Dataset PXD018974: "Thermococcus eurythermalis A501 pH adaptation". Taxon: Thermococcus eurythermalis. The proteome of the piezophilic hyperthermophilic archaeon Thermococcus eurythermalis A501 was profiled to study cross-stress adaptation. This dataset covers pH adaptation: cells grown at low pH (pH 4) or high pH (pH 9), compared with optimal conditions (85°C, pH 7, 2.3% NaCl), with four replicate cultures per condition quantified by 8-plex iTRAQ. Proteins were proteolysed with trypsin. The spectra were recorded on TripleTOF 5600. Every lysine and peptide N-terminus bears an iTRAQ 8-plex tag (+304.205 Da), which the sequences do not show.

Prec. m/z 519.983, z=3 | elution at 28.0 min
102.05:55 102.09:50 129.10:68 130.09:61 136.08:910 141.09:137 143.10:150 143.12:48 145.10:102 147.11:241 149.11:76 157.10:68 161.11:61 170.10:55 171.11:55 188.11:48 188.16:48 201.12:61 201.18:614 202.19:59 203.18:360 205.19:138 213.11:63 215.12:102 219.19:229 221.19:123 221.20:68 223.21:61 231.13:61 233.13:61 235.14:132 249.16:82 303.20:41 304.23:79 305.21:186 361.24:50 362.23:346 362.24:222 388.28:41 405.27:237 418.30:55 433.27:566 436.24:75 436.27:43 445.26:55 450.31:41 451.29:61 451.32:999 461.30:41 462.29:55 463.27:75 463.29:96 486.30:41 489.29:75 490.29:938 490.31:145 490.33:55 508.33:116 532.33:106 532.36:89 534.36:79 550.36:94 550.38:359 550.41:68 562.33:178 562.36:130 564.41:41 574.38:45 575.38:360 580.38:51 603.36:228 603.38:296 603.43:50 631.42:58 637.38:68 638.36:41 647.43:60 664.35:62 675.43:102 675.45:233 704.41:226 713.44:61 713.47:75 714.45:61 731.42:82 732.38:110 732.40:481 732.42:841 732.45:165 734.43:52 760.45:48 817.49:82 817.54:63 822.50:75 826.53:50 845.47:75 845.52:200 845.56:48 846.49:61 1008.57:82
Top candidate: GAGLELYVK (secure)
Mods: only the fixed ones
Elemental formula: C58[13C]14H120N16[15N]2O19
Calculated mass: 1556.9388 Da
Explained intensity: 44%
Bonds covered: 8 of 8
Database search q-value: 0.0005
Source protein: AMP phosphorylase (TEU_10940, A0A097QWF0)
Residues: 447-455
Protein's organism: Thermococcus eurythermalis
Order taken from the database: none
Ion assignments: imm(E) (102.05), imm(Y) (136.08), cleaved tag (305.21), b1 (362.23), a2 (405.27), b2 (433.27), y1 (451.32), a3 (462.29), b3 (490.29), y2 (550.38), a4 (575.38), b4 (603.38), y3 (713.44), b5 (732.42), y4 (826.53), b6 (845.52), b7 (1008.57)